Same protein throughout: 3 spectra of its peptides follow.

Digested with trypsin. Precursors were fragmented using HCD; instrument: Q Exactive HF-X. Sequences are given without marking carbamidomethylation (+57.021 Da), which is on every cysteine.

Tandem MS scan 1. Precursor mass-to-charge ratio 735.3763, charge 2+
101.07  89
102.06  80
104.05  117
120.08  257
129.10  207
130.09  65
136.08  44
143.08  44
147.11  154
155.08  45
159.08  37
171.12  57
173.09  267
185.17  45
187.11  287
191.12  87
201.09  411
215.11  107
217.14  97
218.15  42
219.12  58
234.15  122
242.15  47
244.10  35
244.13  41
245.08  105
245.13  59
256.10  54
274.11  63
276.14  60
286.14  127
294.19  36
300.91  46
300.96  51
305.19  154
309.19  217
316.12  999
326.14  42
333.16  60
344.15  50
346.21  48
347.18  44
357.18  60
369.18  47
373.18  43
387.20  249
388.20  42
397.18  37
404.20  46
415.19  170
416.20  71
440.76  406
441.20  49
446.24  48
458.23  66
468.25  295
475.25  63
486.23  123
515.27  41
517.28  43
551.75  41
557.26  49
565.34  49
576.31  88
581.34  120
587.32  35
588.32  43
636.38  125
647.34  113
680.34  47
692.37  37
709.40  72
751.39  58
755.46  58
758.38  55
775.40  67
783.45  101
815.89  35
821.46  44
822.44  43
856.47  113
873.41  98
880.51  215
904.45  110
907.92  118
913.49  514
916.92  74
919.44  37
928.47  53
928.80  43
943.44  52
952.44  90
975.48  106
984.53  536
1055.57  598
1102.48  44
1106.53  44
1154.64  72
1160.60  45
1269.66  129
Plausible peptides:
#1 AEDVAAGFQIYASK (99%)
Marked peaks: 101.07 = immonium Q; 102.06 = immonium E; 120.08 = immonium F; 129.10 = y_1-18; 130.09 = y_1-17; 136.08 = immonium Y; 143.08 = internal AA; 147.11 = y_1; 159.08 = internal AS; 171.12 = internal VA; 173.09 = a_2; 187.11 = internal DV-28; 201.09 = b_2; 215.11 = internal DV; 234.15 = y_2; 242.15 = internal QI; 245.08 = internal ED; 276.14 = internal FQ; 286.14 = internal DVA; 305.19 = y_3; 316.12 = b_3; 326.14 = internal EDV-18; 333.16 = internal GFQ; 344.15 = internal EDV; 357.18 = internal DVAA; 397.18 = b_4-18; 404.20 = internal AGFQ; 415.19 = b_4; 446.24 = internal GFQI; 458.23 = a_5; 468.25 = y_4; 486.23 = b_5; 557.26 = b_6; 581.34 = y_5; 692.37 = y_6-17; 709.40 = y_6; 856.47 = y_7; 913.49 = y_8; 984.53 = y_9; 1055.57 = y_10; 1154.64 = y_11; 1269.66 = y_12
Likely interfering peptide: AFQSVSSFDGAMAEQATEQAK/3 at m/z 735.01, with 218.15 = y_2; 219.12 = b_2; 346.21 = y_3; 347.18 = b_3; 576.31 = y_5; 647.34 = y_6; 775.40 = y_7; 904.45 = y_8; 975.48 = y_9; 1106.53 = y_10

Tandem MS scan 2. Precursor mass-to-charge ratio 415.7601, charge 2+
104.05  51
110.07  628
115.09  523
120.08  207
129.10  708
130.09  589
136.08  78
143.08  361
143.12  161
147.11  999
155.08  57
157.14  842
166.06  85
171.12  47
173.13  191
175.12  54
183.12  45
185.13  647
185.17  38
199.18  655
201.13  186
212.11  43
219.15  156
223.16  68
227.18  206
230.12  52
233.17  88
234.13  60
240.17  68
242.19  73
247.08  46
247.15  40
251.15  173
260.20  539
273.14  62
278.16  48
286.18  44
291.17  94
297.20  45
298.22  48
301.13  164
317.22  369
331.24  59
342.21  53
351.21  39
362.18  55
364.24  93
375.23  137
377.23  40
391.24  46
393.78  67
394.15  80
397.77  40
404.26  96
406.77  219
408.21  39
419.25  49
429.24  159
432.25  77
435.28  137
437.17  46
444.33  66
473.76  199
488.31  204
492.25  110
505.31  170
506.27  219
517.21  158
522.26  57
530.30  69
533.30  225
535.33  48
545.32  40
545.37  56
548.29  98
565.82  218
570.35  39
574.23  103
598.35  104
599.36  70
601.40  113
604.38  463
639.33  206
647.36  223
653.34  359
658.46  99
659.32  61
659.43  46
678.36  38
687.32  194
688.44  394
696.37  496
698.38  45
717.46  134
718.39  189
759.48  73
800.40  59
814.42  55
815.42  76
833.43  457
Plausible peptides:
#1 AASLIDIK (99%)
Marked peaks: 115.09 = a_2; 129.10 = y_1-18; 130.09 = y_1-17; 143.08 = b_2; 147.11 = y_1; 212.11 = b_3-18; 230.12 = b_3; 242.19 = y_2-18; 260.20 = y_2; 342.21 = internal LID; 375.23 = y_3; 429.24 = internal SLID; 488.31 = y_4; 601.40 = y_5; 688.44 = y_6; 759.48 = y_7

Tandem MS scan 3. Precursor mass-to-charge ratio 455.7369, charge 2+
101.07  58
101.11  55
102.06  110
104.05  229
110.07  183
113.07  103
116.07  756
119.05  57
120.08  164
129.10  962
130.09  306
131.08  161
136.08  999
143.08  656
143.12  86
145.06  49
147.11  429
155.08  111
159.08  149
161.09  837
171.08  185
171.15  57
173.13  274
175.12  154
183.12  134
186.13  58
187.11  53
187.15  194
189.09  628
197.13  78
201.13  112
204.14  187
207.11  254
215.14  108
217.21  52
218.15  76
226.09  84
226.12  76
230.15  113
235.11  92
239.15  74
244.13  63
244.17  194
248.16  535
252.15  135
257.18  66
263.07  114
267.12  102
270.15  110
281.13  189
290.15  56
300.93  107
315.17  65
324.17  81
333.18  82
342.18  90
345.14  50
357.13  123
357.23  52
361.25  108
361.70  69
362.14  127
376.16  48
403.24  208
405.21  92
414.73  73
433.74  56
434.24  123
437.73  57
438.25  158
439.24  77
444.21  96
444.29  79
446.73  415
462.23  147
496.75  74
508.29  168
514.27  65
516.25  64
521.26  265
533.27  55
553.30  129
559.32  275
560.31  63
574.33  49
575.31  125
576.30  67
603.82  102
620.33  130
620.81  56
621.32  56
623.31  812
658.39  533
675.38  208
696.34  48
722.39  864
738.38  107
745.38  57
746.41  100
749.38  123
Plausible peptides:
#1 STVDM(ox)ITK (99%)
Marked peaks: 101.11 = immonium K; 104.05 = immonium M; 129.10 = y_1-18; 130.09 = y_1-17; 147.11 = y_1; 161.09 = a_2; 171.08 = b_2-18; 189.09 = b_2; 230.15 = y_2-18; 248.16 = y_2; 270.15 = b_3-18; 361.25 = y_3; 361.70 = y_6^2; 362.14 = internal VDM(ox); 376.16 = internal DM(ox)I; 444.29 = y_4-64; 446.73 = p-18^2; 508.29 = y_4; 559.32 = y_5-64; 623.31 = y_5; 658.39 = y_6-64; 722.39 = y_6

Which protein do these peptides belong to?
ATP synthase gamma chain (atpG, A0AAW8R6J2, Carnobacterium divergens).

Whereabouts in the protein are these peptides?
AASLIDIK (2-9), AEDVAAGFQIYASK (36-49), STVDMITK (115-122).

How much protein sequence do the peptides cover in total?
Covered residues: 30/305 (10%).